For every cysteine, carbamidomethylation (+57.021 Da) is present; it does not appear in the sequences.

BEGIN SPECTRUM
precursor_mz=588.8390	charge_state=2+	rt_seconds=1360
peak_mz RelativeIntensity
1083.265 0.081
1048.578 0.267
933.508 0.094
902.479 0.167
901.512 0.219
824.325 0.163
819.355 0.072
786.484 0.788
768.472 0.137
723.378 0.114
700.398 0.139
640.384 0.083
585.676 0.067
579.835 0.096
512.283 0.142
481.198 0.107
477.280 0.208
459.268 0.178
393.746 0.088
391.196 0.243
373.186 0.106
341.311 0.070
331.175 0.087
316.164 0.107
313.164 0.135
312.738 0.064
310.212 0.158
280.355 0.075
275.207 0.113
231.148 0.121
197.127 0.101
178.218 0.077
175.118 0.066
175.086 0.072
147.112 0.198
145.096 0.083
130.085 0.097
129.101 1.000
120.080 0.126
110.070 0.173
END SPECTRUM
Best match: KFDPVLW[+15.9949]KK
Reliability: probable, 90%
Formula: C58H89N13O13
Calculated mass: 1175.6703 Da
From protein: Multi antimicrobial extrusion protein MatE (Fjoh_1062, A5FL21)
Protein positions: 195-203
Observed mass: 1175.663 Da
Annotated peaks: 120.080 = imm F, 129.101 = y1-H2O, 130.085 = y1-NH3, 147.112 = y1, 197.127 = PV internal, 275.207 = y2, 310.212 = PVL internal, 316.164 = LW[+15.9949] internal, 331.175 = W[+15.9949]K internal, 373.186 = b3-H2O, 391.196 = b3, 393.746 = y6++, 459.268 = y3-H2O, 477.280 = y3, 512.283 = PVLW[+15.9949] internal, 579.835 = precursor-H2O++, 640.384 = PVLW[+15.9949]K internal, 700.398 = b6, 786.484 = y6, 901.512 = y7, 902.479 = b7, 1048.578 = y8

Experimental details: The sample originates from Flavobacterium johnsoniae UW101. Conditions of this sample: strain: UW101; material: soluble fraction; extract: SDS-PAGE gel bands, trypsin digest. Proteolytic enzyme: trypsin. Analysis was carried out on Orbitrap Fusion Lumos.